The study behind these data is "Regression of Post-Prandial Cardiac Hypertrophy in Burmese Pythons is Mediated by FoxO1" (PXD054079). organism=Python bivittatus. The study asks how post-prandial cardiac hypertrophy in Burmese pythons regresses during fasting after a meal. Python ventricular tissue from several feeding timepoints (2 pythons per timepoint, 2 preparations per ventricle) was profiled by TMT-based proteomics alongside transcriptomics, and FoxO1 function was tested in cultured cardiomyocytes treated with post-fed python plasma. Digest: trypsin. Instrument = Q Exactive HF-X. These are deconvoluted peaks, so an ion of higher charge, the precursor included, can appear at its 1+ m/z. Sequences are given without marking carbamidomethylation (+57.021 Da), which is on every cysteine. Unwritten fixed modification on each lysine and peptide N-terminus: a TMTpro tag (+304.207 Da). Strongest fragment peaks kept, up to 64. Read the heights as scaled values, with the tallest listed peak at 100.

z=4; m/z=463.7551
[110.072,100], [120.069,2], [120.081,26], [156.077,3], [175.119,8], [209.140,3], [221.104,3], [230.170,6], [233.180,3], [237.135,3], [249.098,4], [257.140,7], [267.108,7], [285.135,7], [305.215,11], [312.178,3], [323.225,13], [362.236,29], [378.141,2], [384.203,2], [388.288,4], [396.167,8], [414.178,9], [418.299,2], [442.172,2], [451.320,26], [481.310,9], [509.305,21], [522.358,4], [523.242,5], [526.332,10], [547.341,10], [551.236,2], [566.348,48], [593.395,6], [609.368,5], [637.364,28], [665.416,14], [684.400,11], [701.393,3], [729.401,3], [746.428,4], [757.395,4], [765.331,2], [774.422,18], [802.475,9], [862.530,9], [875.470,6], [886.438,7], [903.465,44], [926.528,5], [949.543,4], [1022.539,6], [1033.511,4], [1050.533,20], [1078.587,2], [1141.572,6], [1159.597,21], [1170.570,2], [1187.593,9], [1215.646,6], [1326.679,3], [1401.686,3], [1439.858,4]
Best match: GFQHEFHVN[+0.9840]K - 0.99
Modified residues: deamidation on N9 | Theoretical neutral mass: 1850.9925 Da | Mass error: -0.6 ppm | Intensity explained: 81% | Measured neutral mass: 1850.991 Da | Residues whose order the peaks leave open: none
Explained peaks:
- Imm-H, 110.07
- Imm-F, 120.08
- int. HV-CO, 209.14
- int. HV, 237.14
- int. HE-H2O, 249.10
- int. FH-CO, 257.14
- int. HE, 267.11
- int. FH, 285.14
- whole tag, 305.22
- b1, 362.24
- int. FHV, 384.20
- int. HEF-H2O, 396.17
- int. HEF, 414.18
- y1, 451.32
- a2, 481.31
- b2, 509.31
- int. HEFH, 551.24
- y2, 566.35
- a3, 609.37
- b3, 637.36
- y3, 665.42
- a4, 746.43
- b4-NH3, 757.40
- b4, 774.42
- y4, 802.48
- a5, 875.47
- b5-NH3, 886.44
- b5, 903.47
- y5, 949.54
- a6, 1022.54
- b6-NH3, 1033.51
- b6, 1050.53
- y6, 1078.59
- a7, 1159.60
- b7-NH3, 1170.57
- b7, 1187.59
- y7, 1215.65
- y8-NH3, 1326.68
- b9, 1401.69